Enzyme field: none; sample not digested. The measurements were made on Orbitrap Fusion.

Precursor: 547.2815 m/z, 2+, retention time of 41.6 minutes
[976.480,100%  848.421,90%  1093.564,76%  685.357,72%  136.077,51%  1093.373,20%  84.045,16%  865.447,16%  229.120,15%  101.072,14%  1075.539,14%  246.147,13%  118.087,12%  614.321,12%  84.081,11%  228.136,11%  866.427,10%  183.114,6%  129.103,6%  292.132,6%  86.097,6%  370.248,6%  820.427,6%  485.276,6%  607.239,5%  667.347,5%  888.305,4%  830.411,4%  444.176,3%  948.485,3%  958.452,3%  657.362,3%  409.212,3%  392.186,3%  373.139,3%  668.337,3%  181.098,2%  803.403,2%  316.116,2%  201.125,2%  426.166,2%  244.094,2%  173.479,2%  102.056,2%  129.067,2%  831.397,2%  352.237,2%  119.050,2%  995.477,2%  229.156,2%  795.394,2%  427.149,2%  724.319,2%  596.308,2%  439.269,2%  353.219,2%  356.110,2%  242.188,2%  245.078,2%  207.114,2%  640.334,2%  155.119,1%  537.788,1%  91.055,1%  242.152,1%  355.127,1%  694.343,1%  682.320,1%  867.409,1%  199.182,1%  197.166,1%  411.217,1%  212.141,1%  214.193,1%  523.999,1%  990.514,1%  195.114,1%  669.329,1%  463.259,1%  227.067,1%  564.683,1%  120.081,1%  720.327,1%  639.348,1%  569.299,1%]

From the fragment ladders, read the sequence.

Neutral mass 1092.548 Da (precursor m/z 547.2815, 2+).

We read the y series from the C-terminus, starting from water plus a proton (19.018):
y1 118.087: +99.069 = V
y2 246.147: +128.060 = Q
y3 409.212: +163.065 = Y
y ion 724.319: +315.107 = a mass that would fit E + W
Interval from the last y ion to the full peptide (MH+): 369.24 = a gap of unknown composition

b ladder (N-terminus first), start = proton (1.007):
b2 242.188: +241.181 = a mass that would fit K + L/I
b3 370.248: +128.060 = Q
b4 485.276: +115.028 = D
b5 614.321: +129.045 = E
b6 685.357: +71.036 = A
b7 848.421: +163.064 = Y
b8 976.480: +128.059 = Q
The whole peptide (MH+ - H2O) lies 99.07 above the last b ion, matching V

These singly charged ions give only part of the sequence: <gap 241.181>QDEAYQV.

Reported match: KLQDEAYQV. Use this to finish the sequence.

241.181 = KL (calculated 241.179)
Its calculated mass is 1092.545 Da, and the precursor gives 1092.548.

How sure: 0.99
Annotated peaks:
84.045,Imm-E-H2O
84.081,Imm-K-NH3
86.097,Imm-L/I
101.072,Imm-Q
102.056,Imm-E
118.087,y1
136.077,Imm-Y
214.193,a2
227.067,internal DE-H2O
228.136,y2-H2O
229.120,y2-NH3
242.152,internal LQ
242.188,b2
244.094,internal QD
245.078,internal DE
246.147,y2
292.132,internal YQ
316.116,internal DEA
352.237,b3-H2O
353.219,b3-NH3
355.127,internal QDE-H2O
370.248,b3
373.139,internal QDE
392.186,y3-NH3
409.212,y3
444.176,internal QDEA
485.276,b4
596.308,b5-H2O
614.321,b5
657.362,a6
667.347,b6-H2O
668.337,b6-NH3
685.357,b6
724.319,y6
820.427,a7
830.411,b7-H2O
831.397,b7-NH3
848.421,b7
948.485,a8
976.480,b8
1093.564,prec